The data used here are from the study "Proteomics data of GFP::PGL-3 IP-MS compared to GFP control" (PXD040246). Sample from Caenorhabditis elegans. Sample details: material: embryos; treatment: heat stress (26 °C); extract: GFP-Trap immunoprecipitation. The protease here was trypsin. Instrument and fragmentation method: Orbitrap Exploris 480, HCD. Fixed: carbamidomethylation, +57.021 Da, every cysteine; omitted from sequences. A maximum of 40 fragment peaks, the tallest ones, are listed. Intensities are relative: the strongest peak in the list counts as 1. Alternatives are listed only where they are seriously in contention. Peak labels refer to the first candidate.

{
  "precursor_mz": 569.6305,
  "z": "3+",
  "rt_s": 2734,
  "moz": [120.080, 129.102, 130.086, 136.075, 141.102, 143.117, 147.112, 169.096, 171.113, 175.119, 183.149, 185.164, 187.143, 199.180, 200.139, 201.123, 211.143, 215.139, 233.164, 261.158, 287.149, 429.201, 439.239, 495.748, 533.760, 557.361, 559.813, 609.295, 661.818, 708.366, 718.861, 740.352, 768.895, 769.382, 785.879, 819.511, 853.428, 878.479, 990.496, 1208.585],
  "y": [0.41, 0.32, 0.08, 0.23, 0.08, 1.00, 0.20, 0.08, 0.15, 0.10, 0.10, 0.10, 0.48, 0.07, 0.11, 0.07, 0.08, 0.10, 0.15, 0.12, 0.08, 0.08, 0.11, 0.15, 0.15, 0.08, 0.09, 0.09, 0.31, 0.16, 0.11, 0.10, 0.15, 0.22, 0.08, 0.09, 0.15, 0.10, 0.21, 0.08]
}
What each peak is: a2 at 143.117 | int. IT-CO at 187.143 | immonium F at 120.080 | y1-H2O at 129.102 | y11²⁺ at 661.818 | immonium Y at 136.075 | y8 at 990.496 | y1 at 147.112 | y7 at 853.428 | b2 at 171.113 | y8²⁺ at 495.748 | y13²⁺ at 768.895 | y2-H2O at 200.139 | int. IT at 215.139 | y6 at 740.352 | y10 at 1208.585 | y1-NH3 at 130.086 | y2-NH3 at 201.123
Rank 1: GITINAFHLEYETAK - confident, 99%
Modified residues: none
Chemical formula: C78H119N19O24
Stretches of unproven order: G1-I2, T3-I4, A6-F7, E10-A14